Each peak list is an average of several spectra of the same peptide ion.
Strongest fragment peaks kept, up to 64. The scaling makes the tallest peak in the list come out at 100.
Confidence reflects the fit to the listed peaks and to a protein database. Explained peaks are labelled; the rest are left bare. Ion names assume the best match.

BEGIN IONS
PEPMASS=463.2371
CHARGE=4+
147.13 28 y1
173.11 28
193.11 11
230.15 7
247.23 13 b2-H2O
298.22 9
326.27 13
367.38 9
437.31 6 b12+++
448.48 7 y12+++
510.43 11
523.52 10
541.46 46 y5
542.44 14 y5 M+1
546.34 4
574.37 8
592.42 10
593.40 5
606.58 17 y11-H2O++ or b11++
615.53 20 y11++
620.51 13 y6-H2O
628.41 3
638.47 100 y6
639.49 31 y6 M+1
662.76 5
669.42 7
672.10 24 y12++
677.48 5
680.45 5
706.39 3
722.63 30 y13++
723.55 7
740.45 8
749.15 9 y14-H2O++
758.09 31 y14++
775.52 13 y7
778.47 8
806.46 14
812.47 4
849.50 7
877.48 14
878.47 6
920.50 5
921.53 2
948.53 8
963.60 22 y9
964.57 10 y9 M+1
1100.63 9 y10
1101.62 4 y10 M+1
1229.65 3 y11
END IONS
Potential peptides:
* YTAATLEHGMHPPISPK - 99%
Modified residues: none | Elemental formula: C83H128N22O24S | Theoretical neutral mass: 1848.9193 Da | Cleavages seen: 10 of 16

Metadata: The material is from Zea mays. Fragmentation: HCD. Low-resolution MS/MS; allow 0.5 m/z on fragment masses.